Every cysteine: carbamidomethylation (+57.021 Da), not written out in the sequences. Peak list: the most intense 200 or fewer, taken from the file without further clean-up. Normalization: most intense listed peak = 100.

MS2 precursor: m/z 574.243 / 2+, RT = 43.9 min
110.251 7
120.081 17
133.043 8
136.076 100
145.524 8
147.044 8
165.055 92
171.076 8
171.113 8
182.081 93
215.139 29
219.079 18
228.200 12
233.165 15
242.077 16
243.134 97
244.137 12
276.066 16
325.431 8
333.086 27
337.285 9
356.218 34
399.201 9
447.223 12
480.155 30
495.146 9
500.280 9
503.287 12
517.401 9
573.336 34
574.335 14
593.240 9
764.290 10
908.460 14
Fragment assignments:
m/z 182.081: y1 +Y
m/z 243.134: b2 +LE
m/z 356.218: b3 +L
m/z 503.287: b4 +F
m/z 215.139: a2
m/z 276.066: int(CD)
m/z 333.086: int(GCD)
m/z 447.223: int(ELFG)
m/z 480.155: int(FGCD)
m/z 120.081: imm. F
m/z 133.043: imm. C(cam)
m/z 136.076: imm. Y
m/z 244.137: b2+i
Peptide: LELFGCDMY - high
PTMs: only the fixed ones | Chemical formula: C51H74N10O16S2 | Matched intensity: 60% | Cleavages seen: 4 of 8

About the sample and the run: Proteolysis was carried out with trypsin. Acquisition was done on Q Exactive.